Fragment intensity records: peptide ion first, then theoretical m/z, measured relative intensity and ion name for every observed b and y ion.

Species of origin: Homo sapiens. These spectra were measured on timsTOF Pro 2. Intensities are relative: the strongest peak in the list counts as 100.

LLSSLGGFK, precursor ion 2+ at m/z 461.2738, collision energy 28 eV
294.181 57 y2
408.224 16 y4
608.340 19 y6
695.372 100 y7
808.456 17 y8

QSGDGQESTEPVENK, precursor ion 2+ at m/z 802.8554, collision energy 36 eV
445.168 100 b5
586.320 40 y5
816.410 48 y7
903.442 11 y8
1019.391 27 b10

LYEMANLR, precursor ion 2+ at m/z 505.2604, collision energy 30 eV
277.155 65 b2
473.283 83 y4
604.324 84 y5
733.366 100 y6
896.429 67 y7

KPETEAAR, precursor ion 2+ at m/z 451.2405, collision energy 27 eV
317.193 58 y3
355.198 47 b3
547.283 98 y5
585.288 36 b5
656.325 46 b6
676.326 100 y6
727.362 25 b7
773.379 99 y7

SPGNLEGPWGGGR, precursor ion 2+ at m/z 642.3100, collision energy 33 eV
232.140 28 y2
242.114 6 b3
289.162 16 y3
346.183 24 y4
356.156 15 b4
469.241 22 b5
532.263 25 y5
598.283 28 b6
629.315 50 y6
655.305 22 b7
686.337 100 y7
815.379 56 y8
928.464 6 y9
938.437 5 b9
1042.506 6 y10
1099.528 22 y11

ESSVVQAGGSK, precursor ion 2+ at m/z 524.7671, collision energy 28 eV
291.166 35 y3
304.114 45 b3
348.188 19 y4
403.182 9 b4
419.225 73 y5
502.251 23 b5
547.283 85 y6
646.352 100 y7
701.346 42 b7
745.420 17 y8
758.368 42 b8
832.452 20 y9
919.484 26 y10

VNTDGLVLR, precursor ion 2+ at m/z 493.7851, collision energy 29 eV
214.119 9 b2
288.203 5 y2
315.166 13 b3
387.271 14 y3
430.193 4 b4
500.355 15 y4
557.377 100 y5
672.404 75 y6
773.452 76 y7
887.495 27 y8

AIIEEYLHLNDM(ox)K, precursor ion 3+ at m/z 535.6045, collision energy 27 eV
409.175 66 y3
523.218 88 y4
525.258 100 y8 2+
589.779 90 y9 2+
654.300 39 y10 2+
710.842 97 y11 2+
773.361 76 y6
886.445 81 y7

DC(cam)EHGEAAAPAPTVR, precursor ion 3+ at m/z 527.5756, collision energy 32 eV
320.692 62 y6 2+
375.235 36 y3
405.107 47 b3
472.288 61 y4
542.166 37 b4
543.325 45 y5
599.188 46 b5
640.378 100 y6
711.415 23 y7
728.230 33 b6
782.452 10 y8
799.268 9 b7
870.305 33 b8
941.342 38 b9

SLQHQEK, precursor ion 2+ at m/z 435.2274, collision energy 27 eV
201.123 52 b2
276.155 18 y2
329.182 37 b3
404.214 78 y3
466.241 33 b4
541.273 73 y4
594.299 15 b5
669.331 100 y5
723.342 55 b6

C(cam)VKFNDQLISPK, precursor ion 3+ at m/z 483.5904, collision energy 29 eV
222.644 32 y4 2+
244.166 25 y2
279.186 28 y5 2+
325.160 9 b5 2+
331.198 100 y3
444.282 23 y4
446.703 20 b7 2+
557.366 21 y5
595.332 16 y10 2+
649.313 14 b5
892.398 20 b7
1005.482 22 b8

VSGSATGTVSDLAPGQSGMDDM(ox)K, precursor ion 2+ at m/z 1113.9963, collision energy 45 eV
294.148 92 y2
503.246 78 b6
712.264 84 y6
760.384 20 b9
799.296 44 y7
1081.429 100 y10
1380.577 46 y13